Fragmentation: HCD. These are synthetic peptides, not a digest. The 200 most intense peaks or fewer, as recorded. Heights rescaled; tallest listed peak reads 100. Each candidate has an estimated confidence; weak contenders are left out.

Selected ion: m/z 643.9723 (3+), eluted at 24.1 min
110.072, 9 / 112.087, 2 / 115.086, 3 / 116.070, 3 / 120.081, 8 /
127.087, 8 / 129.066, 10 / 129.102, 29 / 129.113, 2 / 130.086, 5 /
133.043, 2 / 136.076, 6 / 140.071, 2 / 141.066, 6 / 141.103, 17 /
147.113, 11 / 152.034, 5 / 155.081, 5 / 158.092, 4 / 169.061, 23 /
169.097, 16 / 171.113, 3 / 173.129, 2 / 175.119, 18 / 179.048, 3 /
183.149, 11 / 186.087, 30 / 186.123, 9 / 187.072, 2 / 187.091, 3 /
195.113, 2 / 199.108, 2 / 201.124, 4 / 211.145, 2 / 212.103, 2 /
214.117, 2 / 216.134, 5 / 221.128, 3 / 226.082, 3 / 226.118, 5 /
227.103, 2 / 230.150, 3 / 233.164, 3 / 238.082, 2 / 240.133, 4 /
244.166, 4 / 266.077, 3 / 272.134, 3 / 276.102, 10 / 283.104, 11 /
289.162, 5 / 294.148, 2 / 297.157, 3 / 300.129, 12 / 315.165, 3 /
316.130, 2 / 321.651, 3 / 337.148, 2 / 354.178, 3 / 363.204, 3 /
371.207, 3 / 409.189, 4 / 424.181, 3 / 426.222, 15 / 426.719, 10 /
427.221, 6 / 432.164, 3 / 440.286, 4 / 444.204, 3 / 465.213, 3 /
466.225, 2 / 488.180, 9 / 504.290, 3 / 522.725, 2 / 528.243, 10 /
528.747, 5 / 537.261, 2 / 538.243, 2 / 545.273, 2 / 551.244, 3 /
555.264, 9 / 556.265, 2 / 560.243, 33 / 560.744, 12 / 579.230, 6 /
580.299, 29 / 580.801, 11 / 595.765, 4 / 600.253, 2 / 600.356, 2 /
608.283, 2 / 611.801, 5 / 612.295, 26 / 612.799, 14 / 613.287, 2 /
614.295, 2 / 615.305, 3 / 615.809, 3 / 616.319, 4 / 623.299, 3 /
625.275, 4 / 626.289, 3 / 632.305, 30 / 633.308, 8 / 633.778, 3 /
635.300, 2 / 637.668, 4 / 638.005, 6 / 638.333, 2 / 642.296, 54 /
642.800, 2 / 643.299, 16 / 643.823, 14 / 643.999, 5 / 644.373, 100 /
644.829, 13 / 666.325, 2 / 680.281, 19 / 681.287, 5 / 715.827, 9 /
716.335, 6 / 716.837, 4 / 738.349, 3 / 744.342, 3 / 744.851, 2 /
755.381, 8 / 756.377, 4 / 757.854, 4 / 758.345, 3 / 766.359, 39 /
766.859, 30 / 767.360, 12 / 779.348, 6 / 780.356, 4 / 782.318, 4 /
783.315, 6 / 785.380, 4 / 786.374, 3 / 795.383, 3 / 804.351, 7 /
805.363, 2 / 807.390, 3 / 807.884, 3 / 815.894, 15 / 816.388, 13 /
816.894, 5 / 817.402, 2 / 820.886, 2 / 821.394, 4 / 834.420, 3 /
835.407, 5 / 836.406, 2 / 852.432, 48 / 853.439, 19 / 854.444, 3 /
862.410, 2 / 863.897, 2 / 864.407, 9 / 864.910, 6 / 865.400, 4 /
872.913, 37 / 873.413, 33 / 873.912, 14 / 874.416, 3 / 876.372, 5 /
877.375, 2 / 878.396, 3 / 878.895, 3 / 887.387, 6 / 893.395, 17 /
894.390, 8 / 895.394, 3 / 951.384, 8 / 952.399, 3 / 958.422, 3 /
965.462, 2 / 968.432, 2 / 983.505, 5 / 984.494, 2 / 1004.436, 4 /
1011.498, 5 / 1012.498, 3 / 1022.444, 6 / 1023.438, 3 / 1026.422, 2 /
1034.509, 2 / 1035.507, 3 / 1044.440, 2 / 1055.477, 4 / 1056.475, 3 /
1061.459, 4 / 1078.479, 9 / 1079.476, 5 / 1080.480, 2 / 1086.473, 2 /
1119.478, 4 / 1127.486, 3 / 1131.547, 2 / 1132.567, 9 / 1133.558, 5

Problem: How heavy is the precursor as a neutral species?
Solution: By the relation M = (m/z − 1.00728) × 3, M is 1928.895 Da.

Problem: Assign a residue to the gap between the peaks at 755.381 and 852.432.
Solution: Observed difference: 97.051. Matching residue: proline (P). Residue mass: 97.053.

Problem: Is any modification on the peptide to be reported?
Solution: Yes. Mods: carbamidomethylation on C8.

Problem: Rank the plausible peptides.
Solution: GQNVTFRC[+57.0215]DPISEHNR (99%)

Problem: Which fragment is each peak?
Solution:
110.072 → imm. H
112.087 → imm. R-17
120.081 → imm. F
129.113 → imm. R
133.043 → imm. C(cam)
158.092 → a2
169.061 → b2-17
173.129 → internal-VT-28
175.119 → y1
183.149 → internal-PI-28
186.087 → b2
186.123 → internal-NV-28
187.091 → b2 13C
201.124 → internal-VT
211.145 → internal-PI
214.117 → internal-NV
272.134 → a3
283.104 → b3-17
289.162 → y2
297.157 → internal-NVT-18
300.129 → b3
315.165 → internal-NVT
321.651 → y5^2
426.222 → y3
427.221 → internal-PISE
432.164 → internal-RC[+57.0215]D
504.290 → internal-VTFR
538.243 → y4-17
555.264 → y4
556.265 → y4 13C
625.275 → y5-17
642.296 → y5
643.299 → y5 13C
715.827 → y11^2
716.335 → y11^2 13C
716.837 → y11^2 13C2
738.349 → y6-17
755.381 → y6
756.377 → y6 13C
766.359 → y12^2
766.859 → y12^2 13C
767.360 → y12^2 13C2
815.894 → y13^2
834.420 → y7-18
835.407 → y7-17
836.406 → y7-17 13C
852.432 → y7
853.439 → y7 13C
854.444 → y7 13C2
864.407 → y14-17^2
864.910 → y14-17^2 13C
872.913 → y14^2
873.413 → y14^2 13C
873.912 → y14^2 13C2
874.416 → y14^2 13C3
878.396 → b15^2
878.895 → b15^2 13C
1078.479 → b9
1079.476 → b9 13C
1080.480 → b9 13C2
1127.486 → y9

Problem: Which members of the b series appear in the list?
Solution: b2, b3, b9 and b15.

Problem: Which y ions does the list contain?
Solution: y1, y2, y3, y4, y5, y6, y7, y9, y11, y12, y13 and y14.

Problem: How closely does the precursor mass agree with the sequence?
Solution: The theoretical value, m/z 643.9710, yields a relative error of +2.0 ppm.

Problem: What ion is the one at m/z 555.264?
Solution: The signal at m/z 555.264 corresponds to y4, namely the last 4 residues (EHNR), charge 1+.